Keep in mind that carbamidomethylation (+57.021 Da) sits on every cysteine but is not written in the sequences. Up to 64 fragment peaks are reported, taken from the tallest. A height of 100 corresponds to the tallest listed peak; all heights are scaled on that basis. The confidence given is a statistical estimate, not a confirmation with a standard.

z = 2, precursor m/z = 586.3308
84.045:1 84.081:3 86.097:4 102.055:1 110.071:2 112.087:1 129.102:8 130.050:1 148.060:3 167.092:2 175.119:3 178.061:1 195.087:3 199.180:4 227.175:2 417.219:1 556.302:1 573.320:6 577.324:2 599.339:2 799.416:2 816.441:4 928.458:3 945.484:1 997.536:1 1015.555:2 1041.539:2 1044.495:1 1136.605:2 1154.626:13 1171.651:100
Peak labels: 175.119 = y1, 417.219 = y3, 573.320 = y4, 816.441 = y6, 945.484 = y7, 227.175 = b2, 599.339 = b5, 997.536 = b8, 799.416 = y6-NH3, 928.458 = y7-NH3, 1041.539 = y8-NH3, 199.180 = a2, 577.324 = p-H2O++, 1171.651 = p, 84.045 = immonium E-H2O, 84.081 = immonium K-NH3, 86.097 = immonium L/I, 102.055 = immonium E, 112.087 = immonium R-NH3
Interpretation: LLEKDRQNR - 99%
Theoretical neutral mass: 1170.6469 Da | Error: +0.1 ppm | Protein's organism: Homo sapiens | Termini: one end was not made by the enzyme | Stretches of unproven order: K4-D5, Q7-N8

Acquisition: The specimen is from Homo sapiens. The study maps phosphorylation sites on recombinant human Sgk3 kinase purified from two expression hosts, insect Sf9 cells and human HEK 293T cells, to check stimulation loop, turn motif and hydrophobic motif phosphorylation. Each purified protein was digested with GluC and analysed by LC-MS/MS. The sample: strain: HEK 293T cells (expression host); material: purified recombinant Sgk3 protein; extract: GluC digest. The proteins were cleaved with Glu-C. Spectra were acquired on Q Exactive. Charge deconvolution was applied to those fragments whose charge was readable.